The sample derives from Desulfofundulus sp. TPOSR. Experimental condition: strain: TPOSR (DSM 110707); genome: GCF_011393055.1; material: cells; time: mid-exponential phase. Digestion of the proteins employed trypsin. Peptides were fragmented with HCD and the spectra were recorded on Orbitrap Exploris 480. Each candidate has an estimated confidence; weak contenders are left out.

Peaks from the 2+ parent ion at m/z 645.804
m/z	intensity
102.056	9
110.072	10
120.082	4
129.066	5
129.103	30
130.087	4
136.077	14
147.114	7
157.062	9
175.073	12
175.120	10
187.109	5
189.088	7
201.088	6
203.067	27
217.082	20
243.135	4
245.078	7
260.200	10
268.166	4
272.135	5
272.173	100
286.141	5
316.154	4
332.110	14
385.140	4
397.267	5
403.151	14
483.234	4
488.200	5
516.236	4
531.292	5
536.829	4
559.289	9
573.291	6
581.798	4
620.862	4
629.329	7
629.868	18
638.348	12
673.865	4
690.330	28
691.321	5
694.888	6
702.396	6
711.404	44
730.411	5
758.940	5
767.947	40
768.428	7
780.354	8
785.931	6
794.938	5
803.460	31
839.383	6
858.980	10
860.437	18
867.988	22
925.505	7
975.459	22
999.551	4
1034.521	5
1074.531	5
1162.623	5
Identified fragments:
  175.120 y1 +R
  272.173 y2 +P
  559.289 y5 +TAD
  690.330 y6 +M
  860.437 y8 +GI
  975.459 y9 +D
  1074.531 y10 +V
  217.082 b2 +TD
  316.154 b3 +V
  488.200 b5 +DG
  189.088 a2
  286.141 DGI internal
Top candidate: TDVDGIMTADPR
Certainty: 90%
PTMs: none
Matched intensity: 31%
Bonds covered: 8 of 11
Source protein: Aspartokinase (SAMN02745219_00325, A0A1M6B6H7)
Location: 178-189
Measured neutral mass: 1289.593 Da
Specificity: one end was not made by the enzyme
Residues the ladder does not order: T1-D2, T8-D10